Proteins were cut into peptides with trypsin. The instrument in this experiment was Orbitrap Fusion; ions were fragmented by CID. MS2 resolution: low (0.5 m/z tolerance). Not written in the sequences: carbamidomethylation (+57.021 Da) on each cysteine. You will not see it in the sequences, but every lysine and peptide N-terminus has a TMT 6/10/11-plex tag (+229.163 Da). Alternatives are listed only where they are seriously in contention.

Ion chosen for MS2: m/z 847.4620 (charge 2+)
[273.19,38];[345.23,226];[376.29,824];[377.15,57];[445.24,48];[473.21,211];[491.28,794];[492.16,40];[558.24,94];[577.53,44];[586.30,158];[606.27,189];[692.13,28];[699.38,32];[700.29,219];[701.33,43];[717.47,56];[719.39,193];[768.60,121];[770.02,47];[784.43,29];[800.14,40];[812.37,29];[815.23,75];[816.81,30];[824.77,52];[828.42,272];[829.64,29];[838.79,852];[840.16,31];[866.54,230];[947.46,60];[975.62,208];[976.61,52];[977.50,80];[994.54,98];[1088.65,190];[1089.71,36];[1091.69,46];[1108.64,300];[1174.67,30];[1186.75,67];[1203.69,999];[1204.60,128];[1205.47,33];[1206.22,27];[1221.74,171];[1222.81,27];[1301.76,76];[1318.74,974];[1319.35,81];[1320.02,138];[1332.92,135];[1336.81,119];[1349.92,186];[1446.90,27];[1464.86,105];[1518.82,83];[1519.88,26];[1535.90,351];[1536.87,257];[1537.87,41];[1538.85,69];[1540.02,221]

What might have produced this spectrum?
{"DQLNQFLDDK": "99%"}

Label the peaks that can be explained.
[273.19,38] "none";[345.23,226] "b1";[376.29,824] "y1";[377.15,57] "y1 iso1";[445.24,48] "a2";[473.21,211] "b2";[491.28,794] "y2";[492.16,40] "y2 iso1";[558.24,94] "a3";[577.53,44] "none";[586.30,158] "b3";[606.27,189] "y3";[692.13,28] "none";[699.38,32] "none";[700.29,219] "b4";[701.33,43] "b4 iso1";[717.47,56] "none";[719.39,193] "y4";[768.60,121] "none";[770.02,47] "none";[784.43,29] "none";[800.14,40] "none";[812.37,29] "none";[815.23,75] "none";[816.81,30] "none";[824.77,52] "none";[828.42,272] "b5";[829.64,29] "none";[838.79,852] "prec-H2O++";[840.16,31] "none";[866.54,230] "y5";[947.46,60] "a6";[975.62,208] "b6";[976.61,52] "none";[977.50,80] "y6-NH3";[994.54,98] "y6";[1088.65,190] "b7";[1089.71,36] "b7 iso1";[1091.69,46] "y7-NH3";[1108.64,300] "y7";[1174.67,30] "none";[1186.75,67] "b8-NH3";[1203.69,999] "b8";[1204.60,128] "b8 iso1";[1205.47,33] "none";[1206.22,27] "none";[1221.74,171] "y8";[1222.81,27] "y8 iso1";[1301.76,76] "b9-NH3";[1318.74,974] "b9";[1319.35,81] "none";[1320.02,138] "none";[1332.92,135] "none";[1336.81,119] "none";[1349.92,186] "y9";[1446.90,27] "none";[1464.86,105] "none";[1518.82,83] "none";[1519.88,26] "none";[1535.90,351] "none";[1536.87,257] "none";[1537.87,41] "none";[1538.85,69] "none";[1540.02,221] "none"

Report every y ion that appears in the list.
y1, y2, y3, y4, y5, y6, y7, y8 and y9.

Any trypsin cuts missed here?
Count: 0.

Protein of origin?
Dolichyl-diphosphooligosaccharide--protein glycosyltransferase 48 kDa subunit (PAPYR_4005, A0ABQ8UM99), residues 97 to 106.

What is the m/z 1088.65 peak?
The peak at m/z 1088.65 is assigned to b7, which represents the first 7 residues (DQLNQFL), charge 1+.